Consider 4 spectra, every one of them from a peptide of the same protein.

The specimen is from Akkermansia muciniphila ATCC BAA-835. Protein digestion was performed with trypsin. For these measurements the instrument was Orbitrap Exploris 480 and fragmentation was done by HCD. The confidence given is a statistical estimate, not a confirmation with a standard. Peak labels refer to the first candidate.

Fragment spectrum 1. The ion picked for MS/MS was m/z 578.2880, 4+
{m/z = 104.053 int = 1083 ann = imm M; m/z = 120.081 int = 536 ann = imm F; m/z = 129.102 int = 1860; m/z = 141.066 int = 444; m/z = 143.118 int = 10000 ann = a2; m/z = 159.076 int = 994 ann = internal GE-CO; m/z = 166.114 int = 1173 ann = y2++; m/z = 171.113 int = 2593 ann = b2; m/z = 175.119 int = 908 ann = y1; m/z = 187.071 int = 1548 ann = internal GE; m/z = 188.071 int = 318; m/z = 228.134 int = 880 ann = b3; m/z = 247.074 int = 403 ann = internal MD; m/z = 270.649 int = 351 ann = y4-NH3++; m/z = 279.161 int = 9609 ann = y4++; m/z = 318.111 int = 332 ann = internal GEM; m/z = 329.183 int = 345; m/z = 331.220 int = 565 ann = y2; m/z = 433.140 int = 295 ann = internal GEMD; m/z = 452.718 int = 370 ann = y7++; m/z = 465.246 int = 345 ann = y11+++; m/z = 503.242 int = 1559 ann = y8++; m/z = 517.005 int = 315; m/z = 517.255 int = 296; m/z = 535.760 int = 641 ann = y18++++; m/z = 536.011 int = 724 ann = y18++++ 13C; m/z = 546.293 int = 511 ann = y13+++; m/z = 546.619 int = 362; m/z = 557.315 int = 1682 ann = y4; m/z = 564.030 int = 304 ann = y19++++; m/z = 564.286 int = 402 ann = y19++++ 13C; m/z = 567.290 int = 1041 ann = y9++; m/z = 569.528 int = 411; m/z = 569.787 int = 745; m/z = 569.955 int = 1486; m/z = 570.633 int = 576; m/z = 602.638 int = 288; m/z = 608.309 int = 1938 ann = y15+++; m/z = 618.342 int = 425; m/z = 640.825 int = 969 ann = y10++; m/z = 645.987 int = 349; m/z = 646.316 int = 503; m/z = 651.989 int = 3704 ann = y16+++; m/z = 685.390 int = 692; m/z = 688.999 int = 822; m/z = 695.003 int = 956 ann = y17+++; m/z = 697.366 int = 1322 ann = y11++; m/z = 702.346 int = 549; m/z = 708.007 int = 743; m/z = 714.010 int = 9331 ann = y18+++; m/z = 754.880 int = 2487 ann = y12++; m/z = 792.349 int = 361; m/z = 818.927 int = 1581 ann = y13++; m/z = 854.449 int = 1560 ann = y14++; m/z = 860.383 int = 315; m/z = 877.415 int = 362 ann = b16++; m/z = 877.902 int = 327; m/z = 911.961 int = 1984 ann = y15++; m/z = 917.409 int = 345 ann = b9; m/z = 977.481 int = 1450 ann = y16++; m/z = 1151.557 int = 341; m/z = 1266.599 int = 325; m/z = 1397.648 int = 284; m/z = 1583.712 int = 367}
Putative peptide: GLGEMDAKDLFKTTMDPERR (almost certain)

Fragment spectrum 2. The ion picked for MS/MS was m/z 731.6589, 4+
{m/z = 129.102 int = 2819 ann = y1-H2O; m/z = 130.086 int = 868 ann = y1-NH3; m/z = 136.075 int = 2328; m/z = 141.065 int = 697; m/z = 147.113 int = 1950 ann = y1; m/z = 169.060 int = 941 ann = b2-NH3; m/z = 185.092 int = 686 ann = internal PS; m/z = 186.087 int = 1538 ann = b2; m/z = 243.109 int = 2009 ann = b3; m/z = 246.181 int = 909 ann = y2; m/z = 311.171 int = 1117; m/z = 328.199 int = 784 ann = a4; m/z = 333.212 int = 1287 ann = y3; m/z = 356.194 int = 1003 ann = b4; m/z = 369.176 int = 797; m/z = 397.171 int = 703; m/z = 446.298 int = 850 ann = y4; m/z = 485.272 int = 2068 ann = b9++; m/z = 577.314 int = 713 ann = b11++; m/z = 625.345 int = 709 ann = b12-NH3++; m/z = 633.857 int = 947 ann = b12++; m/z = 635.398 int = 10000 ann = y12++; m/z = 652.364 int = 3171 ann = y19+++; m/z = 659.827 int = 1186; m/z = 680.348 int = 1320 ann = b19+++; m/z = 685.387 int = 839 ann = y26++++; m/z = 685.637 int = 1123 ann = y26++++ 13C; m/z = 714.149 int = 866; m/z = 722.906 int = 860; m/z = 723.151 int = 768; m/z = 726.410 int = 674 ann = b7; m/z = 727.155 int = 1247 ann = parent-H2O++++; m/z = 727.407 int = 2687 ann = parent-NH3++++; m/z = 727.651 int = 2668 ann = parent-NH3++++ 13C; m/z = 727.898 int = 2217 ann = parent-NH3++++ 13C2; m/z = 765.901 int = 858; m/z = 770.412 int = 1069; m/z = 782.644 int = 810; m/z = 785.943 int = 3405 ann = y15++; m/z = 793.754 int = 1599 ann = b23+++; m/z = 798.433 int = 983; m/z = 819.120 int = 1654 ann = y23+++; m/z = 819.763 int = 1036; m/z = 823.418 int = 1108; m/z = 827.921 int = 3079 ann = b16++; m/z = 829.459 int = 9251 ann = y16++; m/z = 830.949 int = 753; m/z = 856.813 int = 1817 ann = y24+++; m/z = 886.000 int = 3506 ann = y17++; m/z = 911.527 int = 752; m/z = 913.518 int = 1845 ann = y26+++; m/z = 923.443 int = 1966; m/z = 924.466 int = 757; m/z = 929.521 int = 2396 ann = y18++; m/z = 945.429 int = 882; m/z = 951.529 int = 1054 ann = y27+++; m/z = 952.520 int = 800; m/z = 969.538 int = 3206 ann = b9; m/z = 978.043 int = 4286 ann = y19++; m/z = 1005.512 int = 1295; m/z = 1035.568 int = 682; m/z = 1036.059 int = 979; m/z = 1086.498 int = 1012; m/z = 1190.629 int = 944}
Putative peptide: ANGLLKEKDPSLSGEDVREGLVAVISVK (almost certain)

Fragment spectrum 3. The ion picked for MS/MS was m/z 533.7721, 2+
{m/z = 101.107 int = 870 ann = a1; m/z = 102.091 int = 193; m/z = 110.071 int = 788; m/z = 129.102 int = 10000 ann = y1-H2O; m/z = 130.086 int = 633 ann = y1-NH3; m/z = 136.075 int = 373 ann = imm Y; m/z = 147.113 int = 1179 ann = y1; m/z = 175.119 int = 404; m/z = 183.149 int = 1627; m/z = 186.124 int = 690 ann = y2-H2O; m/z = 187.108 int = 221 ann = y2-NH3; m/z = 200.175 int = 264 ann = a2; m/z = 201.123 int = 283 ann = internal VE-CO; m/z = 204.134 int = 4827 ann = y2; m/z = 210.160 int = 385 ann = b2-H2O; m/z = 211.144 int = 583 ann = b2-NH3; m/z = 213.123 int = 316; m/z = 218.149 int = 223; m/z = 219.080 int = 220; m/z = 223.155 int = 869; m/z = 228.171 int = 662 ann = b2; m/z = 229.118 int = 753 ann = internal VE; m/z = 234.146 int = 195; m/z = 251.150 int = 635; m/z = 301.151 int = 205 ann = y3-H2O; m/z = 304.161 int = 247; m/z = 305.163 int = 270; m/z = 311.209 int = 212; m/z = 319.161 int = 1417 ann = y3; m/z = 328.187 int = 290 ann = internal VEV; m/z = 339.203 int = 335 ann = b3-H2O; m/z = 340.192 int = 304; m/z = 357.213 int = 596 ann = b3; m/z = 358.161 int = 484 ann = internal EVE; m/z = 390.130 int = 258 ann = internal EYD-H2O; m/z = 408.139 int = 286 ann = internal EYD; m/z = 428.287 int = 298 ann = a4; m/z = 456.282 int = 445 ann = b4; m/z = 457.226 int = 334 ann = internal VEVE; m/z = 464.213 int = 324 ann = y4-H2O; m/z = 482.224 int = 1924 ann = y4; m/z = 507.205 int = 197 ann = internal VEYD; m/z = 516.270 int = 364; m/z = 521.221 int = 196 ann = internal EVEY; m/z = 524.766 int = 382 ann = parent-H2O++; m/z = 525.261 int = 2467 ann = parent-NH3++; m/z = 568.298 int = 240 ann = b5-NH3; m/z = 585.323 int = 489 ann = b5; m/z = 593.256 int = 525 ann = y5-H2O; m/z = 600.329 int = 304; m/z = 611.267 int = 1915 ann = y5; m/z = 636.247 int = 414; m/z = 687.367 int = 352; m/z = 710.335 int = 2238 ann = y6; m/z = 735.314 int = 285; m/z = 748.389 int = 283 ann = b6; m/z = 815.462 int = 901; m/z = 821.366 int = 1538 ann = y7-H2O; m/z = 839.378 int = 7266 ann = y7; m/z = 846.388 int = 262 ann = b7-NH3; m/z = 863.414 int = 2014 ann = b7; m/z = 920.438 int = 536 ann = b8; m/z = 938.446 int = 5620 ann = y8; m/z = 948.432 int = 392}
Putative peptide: KVEVEYDGK (highly likely)

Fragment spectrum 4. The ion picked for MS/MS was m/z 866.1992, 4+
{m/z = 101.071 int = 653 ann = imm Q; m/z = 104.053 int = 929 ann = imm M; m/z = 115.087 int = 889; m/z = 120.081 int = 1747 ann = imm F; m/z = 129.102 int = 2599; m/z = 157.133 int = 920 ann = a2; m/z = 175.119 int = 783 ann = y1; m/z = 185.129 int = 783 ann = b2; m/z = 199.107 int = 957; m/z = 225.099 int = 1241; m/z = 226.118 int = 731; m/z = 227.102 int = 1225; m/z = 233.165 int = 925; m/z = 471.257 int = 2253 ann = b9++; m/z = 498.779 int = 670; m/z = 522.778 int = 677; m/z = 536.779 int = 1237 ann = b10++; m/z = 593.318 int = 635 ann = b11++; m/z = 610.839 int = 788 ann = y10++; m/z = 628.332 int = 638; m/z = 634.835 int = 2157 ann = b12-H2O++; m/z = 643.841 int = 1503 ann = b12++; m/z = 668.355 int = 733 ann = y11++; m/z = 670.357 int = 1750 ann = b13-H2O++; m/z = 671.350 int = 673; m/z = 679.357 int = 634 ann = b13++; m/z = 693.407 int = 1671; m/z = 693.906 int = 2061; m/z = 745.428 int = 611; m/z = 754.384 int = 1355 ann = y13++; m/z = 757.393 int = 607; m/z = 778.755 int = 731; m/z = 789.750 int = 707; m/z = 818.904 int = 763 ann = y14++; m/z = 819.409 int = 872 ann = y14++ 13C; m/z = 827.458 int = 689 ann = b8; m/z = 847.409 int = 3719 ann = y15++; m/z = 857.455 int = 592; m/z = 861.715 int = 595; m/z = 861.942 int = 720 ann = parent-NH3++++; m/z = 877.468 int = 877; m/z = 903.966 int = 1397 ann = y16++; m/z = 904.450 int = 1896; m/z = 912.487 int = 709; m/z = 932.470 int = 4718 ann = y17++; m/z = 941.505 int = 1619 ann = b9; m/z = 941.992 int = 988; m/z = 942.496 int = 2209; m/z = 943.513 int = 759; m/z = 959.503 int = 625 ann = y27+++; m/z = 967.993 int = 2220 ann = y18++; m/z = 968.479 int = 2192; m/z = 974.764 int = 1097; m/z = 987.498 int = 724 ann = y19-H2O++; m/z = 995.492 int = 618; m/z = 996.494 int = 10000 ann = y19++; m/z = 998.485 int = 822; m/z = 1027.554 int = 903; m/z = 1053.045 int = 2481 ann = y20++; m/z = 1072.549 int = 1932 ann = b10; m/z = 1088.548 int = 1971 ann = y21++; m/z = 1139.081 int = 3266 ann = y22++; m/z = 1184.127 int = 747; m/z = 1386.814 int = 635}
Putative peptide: ALGSKEIQNMITAIGAGIGEGDDEASFKLDRVR (almost certain)

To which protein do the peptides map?
DNA gyrase subunit B (gyrB, B2URM5).

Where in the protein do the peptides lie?
KVEVEYDGK (267-275), ANGLLKEKDPSLSGEDVREGLVAVISVK (330-357), ALGSKEIQNMITAIGAGIGEGDDEASFKLDRVR (491-523), GLGEMDAKDLFKTTMDPERR (787-806).

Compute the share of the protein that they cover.
Of the 852 residues in the protein, the peptides cover 90, or 11%.